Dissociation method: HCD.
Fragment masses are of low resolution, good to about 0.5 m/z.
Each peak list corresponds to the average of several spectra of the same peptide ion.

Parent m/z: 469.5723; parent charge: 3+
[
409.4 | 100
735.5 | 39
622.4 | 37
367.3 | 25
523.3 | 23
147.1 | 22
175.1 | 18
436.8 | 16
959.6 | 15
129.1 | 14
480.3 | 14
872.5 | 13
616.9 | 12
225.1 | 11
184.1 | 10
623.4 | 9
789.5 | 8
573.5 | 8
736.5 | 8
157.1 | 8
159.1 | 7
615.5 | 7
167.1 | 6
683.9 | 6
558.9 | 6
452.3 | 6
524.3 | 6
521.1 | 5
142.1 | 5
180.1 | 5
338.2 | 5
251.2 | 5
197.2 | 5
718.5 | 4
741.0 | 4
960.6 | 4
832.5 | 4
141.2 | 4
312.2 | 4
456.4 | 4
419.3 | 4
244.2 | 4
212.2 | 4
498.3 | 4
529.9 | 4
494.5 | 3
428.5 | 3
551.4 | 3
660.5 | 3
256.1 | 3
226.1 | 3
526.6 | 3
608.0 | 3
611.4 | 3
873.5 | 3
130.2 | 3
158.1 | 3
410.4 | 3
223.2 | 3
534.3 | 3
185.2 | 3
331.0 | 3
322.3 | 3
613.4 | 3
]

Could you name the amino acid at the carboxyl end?
Arginine [R].

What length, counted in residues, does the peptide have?
13 residues in total.

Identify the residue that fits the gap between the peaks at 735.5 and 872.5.
Difference 137.0, in line with histidine (H) (residue mass 137.1).

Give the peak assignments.
322.3: y2 +FR; 523.3: y4 +SN; 622.4: y5 +V; 735.5: y6 +L; 872.5: y7 +H; 436.8: y7^2; 959.6: y8 +S; 480.3: y8^2; 529.9: y9^2 +V; 573.5: y10^2 +S; 660.5: y12^2 +SS; 419.3: y3-NH3; 718.5: y6-NH3; 244.2: b3-H2O; 147.1: a2; 175.1: y1 or b2; 616.9: y11^2 or b12^2; 524.3: y4 13C; 623.4: y5 13C; 736.5: y6 13C; 873.5: y7 13C; 960.6: y8 13C

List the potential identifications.
SSSSVSHLVSNFR (99%)

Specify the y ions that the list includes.
y2, y4, y5, y6, y7, y8, y9, y10 and y12.